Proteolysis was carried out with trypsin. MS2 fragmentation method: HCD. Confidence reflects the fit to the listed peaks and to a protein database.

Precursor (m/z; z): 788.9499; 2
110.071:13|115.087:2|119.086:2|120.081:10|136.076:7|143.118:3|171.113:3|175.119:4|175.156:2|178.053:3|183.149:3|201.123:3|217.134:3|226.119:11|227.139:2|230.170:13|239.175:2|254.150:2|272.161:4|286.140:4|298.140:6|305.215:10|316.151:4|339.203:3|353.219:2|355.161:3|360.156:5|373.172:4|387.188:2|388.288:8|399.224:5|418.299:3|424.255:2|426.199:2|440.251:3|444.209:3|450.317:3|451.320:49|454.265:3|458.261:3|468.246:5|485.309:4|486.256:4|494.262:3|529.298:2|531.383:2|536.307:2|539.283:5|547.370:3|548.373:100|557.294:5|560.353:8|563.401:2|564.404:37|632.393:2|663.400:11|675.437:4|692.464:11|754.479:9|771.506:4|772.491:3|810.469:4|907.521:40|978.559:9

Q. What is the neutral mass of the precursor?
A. Computed: 1575.885 Da. Method: (m/z − 1.00728) × 2.

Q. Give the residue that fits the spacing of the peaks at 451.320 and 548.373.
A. With a residue mass of 97.053, proline (P) matches the gap of 97.053.

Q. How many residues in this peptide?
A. Its length is 12 residues.

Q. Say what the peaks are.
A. 451.320 = y1+ +K[+304.2071], 548.373 = y2+ +P, 663.400 = y3+ +D, 810.469 = y4+ +F, 907.521 = y5+ +P, 978.559 = y6+ +A, 171.113 = b2+ +LG, 399.224 = b4+ +LD, 486.256 = b5+ +S, 468.246 = b5-H2O+, 143.118 = a2+, 458.261 = a5+, 201.123 = SL internal, 254.150 = SLA-H2O internal, 272.161 = SLA internal, 286.140 = GLD internal, 298.140 = LDS-H2O internal, 316.151 = LDS internal, 360.156 = PFD internal, 373.172 = GLDS internal, 387.188 = DSLA internal, 120.081 = imm F, 305.215 = tag ion

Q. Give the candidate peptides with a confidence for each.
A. {"LGLDSLAPFDPK[+304.2071]": "firm, 99%"}

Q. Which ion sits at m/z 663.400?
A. You are looking at y3+ at m/z 663.400, which corresponds to the last 3 residues (DPK), charge 1+.